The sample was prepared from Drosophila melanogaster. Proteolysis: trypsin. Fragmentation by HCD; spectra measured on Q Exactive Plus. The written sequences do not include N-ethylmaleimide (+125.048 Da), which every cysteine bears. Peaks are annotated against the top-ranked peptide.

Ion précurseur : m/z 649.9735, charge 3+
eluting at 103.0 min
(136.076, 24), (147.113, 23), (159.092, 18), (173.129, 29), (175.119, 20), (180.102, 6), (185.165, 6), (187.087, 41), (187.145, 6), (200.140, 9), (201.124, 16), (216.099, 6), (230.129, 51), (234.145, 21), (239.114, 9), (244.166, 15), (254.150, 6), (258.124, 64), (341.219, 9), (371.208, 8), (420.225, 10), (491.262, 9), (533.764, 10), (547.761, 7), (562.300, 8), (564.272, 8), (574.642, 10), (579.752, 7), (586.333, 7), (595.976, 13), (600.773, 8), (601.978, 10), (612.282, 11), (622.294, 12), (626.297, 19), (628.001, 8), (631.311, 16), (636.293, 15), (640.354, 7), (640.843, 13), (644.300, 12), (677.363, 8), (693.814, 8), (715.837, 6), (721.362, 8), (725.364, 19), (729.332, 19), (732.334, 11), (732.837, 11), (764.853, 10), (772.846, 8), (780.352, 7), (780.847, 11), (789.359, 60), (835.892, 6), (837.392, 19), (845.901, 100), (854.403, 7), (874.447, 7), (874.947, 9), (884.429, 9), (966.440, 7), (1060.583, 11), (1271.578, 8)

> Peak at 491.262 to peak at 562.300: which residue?
The peaks are 71.038 apart, matching alanine (A) with residue mass 71.037.

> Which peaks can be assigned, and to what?
y1 +K	147.113
y2 +S	234.145
y3 +W	420.225
y4 +A	491.262
y5 +A	562.300
y6 +Y	725.364
y7 +E	854.403
y10 2+ +RNH	631.311
y12 2+ +SD	732.334
y13 2+ +N	789.359
y14 2+ +L	845.901
y14 3+	564.272
y15 3+ +W	626.297
b2 +AW	258.124
b3 +L	371.208
b9 2+	547.761
b10 2+ +E	612.282
b11 2+ +Y	693.814
b12 2+ +A	729.332
b13 2+ +A	764.853
y13-H2O 2+	780.352
y13-NH3 2+	780.847
a2	230.129
precursor-NH3 3+	644.300
Y immonium	136.076
W immonium	159.092
y12 2+ 13C	732.837

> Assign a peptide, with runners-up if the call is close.
AWLNSDRNHEYAAWSK
Confidence: 99%
Not ruled out: none